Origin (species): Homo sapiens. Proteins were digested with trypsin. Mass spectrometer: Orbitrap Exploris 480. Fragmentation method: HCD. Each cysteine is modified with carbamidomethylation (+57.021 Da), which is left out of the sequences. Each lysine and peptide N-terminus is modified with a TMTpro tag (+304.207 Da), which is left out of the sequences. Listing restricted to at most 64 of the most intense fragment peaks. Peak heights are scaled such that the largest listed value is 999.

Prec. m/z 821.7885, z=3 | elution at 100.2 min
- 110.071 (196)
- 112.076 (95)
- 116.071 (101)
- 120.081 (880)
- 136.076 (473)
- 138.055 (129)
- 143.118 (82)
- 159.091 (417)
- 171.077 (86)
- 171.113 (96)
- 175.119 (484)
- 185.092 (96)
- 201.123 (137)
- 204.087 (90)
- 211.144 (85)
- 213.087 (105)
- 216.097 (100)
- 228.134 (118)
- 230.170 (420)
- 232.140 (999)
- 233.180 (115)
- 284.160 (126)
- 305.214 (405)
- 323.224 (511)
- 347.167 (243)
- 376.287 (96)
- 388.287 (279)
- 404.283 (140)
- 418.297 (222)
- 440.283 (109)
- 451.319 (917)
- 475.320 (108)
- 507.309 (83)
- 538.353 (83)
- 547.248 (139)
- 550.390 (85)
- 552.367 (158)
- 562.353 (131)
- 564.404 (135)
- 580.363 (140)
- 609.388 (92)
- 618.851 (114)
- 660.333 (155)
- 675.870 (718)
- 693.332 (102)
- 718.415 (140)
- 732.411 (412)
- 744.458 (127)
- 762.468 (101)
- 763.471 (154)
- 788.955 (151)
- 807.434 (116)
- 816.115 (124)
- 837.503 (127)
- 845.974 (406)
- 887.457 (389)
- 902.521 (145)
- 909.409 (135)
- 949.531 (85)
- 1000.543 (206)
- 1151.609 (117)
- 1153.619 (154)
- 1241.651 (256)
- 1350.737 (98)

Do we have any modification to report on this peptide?
Yes. Modification list: deamidation on N17.

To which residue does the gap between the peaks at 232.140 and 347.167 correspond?
For a gap of 115.027, the match is asparagine (N) with deamidation, with residue mass 115.027.

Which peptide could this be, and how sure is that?
ERFSPLTTNLINLLAEN(+0.98)GR
Confidence: almost certain, 98%
Alternatives: n/a

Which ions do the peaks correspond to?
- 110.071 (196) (none)
- 112.076 (95) (none)
- 116.071 (101) (none)
- 120.081 (880) (F immonium)
- 136.076 (473) (none)
- 138.055 (129) (none)
- 143.118 (82) (none)
- 159.091 (417) (none)
- 171.077 (86) (none)
- 171.113 (96) (none)
- 175.119 (484) (y1+)
- 185.092 (96) (int SP)
- 201.123 (137) (none)
- 204.087 (90) (none)
- 211.144 (85) (int PL)
- 213.087 (105) (none)
- 216.097 (100) (int TN)
- 228.134 (118) (int NL)
- 230.170 (420) (none)
- 232.140 (999) (y2+)
- 233.180 (115) (none)
- 284.160 (126) (none)
- 305.214 (405) (tag ion)
- 323.224 (511) (none)
- 347.167 (243) (y3+)
- 376.287 (96) (none)
- 388.287 (279) (none)
- 404.283 (140) (none)
- 418.297 (222) (none)
- 440.283 (109) (none)
- 451.319 (917) (none)
- 475.320 (108) (none)
- 507.309 (83) (none)
- 538.353 (83) (none)
- 547.248 (139) (y5+)
- 550.390 (85) (none)
- 552.367 (158) (none)
- 562.353 (131) (none)
- 564.404 (135) (none)
- 580.363 (140) (none)
- 609.388 (92) (none)
- 618.851 (114) (b8++)
- 660.333 (155) (y6+)
- 675.870 (718) (b9++)
- 693.332 (102) (none)
- 718.415 (140) (none)
- 732.411 (412) (b10++)
- 744.458 (127) (none)
- 762.468 (101) (none)
- 763.471 (154) (none)
- 788.955 (151) (b11++)
- 807.434 (116) (b4-NH3+)
- 816.115 (124) (precursor-NH3+++)
- 837.503 (127) (none)
- 845.974 (406) (b12++)
- 887.457 (389) (y8+)
- 902.521 (145) (b13++)
- 909.409 (135) (none)
- 949.531 (85) (none)
- 1000.543 (206) (y9+)
- 1151.609 (117) (none)
- 1153.619 (154) (none)
- 1241.651 (256) (none)
- 1350.737 (98) (b9+)

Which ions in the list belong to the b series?
b8, b9, b10, b11, b12 and b13.